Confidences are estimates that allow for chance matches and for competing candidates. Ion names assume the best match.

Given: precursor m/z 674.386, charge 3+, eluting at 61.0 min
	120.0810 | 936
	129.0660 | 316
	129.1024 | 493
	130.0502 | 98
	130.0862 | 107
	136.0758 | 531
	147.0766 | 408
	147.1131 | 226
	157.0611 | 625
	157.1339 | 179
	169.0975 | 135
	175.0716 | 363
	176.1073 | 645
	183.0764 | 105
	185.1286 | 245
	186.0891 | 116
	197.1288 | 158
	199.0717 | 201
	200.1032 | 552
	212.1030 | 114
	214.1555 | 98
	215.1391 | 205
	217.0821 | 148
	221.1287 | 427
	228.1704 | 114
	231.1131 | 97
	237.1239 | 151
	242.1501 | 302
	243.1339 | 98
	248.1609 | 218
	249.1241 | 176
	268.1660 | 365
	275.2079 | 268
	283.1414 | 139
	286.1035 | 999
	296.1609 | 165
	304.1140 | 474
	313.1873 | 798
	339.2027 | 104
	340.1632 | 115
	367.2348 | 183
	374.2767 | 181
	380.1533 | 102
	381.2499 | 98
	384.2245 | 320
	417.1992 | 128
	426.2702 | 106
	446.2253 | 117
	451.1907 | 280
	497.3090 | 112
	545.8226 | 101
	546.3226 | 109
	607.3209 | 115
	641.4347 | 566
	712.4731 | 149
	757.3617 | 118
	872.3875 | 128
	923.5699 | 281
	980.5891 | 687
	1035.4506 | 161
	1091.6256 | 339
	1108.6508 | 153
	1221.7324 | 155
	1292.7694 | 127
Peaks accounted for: y1-H2O = 129.1024, y1-NH3 = 130.0862, a2 = 147.0766, y1 = 147.1131, b2-H2O = 157.0611, b2 = 175.0716, int PAV = 268.1660, y2 = 275.2079, int QGP = 283.1414, b3-H2O = 286.1035, b3 = 304.1140, int IAQ = 313.1873, int APAV = 339.2027, int GPNA = 340.1632, int PAVV = 367.2348, y3 = 374.2767, int AQLA = 384.2245, b4 = 417.1992, int IAQL = 426.2702, y6 = 641.4347, y7 = 712.4731, y9 = 923.5699, y10 = 980.5891, y11-NH3 = 1091.6256, y11 = 1108.6508, y12 = 1221.7324, y13 = 1292.7694
Match: SSEIAQLAIQGPNAPAVVKK
Certainty: 99%
Also possible: none in contention
Modified residues: none; Theoretical neutral mass: 2020.1317 Da; Intensity explained: 53%; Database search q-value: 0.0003; Protein: aminomethyltransferase (gcvT, Q73M82); Location: 137-156; Species: Treponema denticola; Precursor neutral mass: 2020.136 Da

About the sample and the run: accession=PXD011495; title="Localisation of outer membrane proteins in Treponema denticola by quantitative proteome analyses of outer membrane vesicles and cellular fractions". Sample from Treponema denticola ATCC 35405. Recorded for this sample: strain: ATCC 35405. The digesting enzyme was trypsin. Instrument: Q Exactive (fragmentation by HCD).